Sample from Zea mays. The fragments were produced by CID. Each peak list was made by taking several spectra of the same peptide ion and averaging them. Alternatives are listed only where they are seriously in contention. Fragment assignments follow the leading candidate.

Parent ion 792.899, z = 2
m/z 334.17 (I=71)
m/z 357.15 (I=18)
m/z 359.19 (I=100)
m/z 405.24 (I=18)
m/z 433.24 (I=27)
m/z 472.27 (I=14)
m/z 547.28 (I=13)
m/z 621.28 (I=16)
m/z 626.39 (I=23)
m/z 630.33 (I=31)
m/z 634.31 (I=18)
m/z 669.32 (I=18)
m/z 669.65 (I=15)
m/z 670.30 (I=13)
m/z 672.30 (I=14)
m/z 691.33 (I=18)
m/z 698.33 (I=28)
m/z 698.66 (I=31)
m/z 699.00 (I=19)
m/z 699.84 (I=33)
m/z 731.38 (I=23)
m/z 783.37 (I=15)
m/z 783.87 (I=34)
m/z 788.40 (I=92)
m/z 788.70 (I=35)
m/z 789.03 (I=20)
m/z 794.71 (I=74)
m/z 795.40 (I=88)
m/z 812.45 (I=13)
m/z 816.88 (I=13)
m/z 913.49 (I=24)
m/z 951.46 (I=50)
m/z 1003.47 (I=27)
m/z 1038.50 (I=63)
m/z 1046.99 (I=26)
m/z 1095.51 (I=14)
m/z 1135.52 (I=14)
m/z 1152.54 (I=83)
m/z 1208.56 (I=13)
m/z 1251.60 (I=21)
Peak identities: 359.19 [y_3]; 472.27 [y_4]; 630.33 [y_6]; 731.38 [y_7]; 788.40 [y_8]; 951.46 [y_9]; 1038.50 [y_10]; 1152.54 [y_11]; 1251.60 [y_12]; 699.84 [y_13 2+]; 334.17 [b_3]; 433.24 [b_4]; 547.28 [b_5]; 634.31 [b_6]; 1135.52 [y_11-NH3]; 691.33 [y_13-NH3 2+]; 405.24 [a_4]; 783.87 [parent-H2O 2+]
Ranking: {"SVFVNSYGTGTIPDK": "99%"}
Modified residues: none
Chemical formula: C71H109N17O24
Calculated mass: 1583.7831 Da
Explained intensity: 56%
Bonds covered: 10 of 14